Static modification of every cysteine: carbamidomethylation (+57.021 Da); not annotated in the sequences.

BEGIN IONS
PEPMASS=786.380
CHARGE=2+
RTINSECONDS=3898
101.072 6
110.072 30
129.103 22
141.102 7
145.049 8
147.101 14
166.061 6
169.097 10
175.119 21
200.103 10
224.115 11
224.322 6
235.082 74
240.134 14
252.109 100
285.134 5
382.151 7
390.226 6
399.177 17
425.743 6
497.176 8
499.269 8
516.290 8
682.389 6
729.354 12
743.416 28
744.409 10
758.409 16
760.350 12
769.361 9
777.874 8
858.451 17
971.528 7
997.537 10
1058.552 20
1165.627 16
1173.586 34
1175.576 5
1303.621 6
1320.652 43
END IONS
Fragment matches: immonium Q at 101.07, immonium H at 110.07, y(1) at 175.12, a(2) at 224.12, b(2)-NH3 at 235.08, b(2) at 252.11, int HF at 285.13, b(3)-NH3 at 382.15, b(3) at 399.18, b(4)-NH3 at 497.18, y(4) at 516.29, y(12)^2 at 729.35, y(6) at 743.42, prec-NH3^2 at 777.87, y(7) at 858.45, y(8) at 971.53, y(9) at 1058.55, y(10) at 1173.59, y(11)-NH3 at 1303.62, y(11) at 1320.65
Plausible peptides:
1. NHFDSLDQVNNLR [0.99]
Mods: none; Bonds covered: 9 of 12; Measured neutral mass: 1570.745 Da; Order not shown by the fragments: Q8-V9, N10-L12

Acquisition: The specimen is from Chlamydomonas reinhardtii. enzyme=trypsin. Instrument: Q Exactive HF, HCD.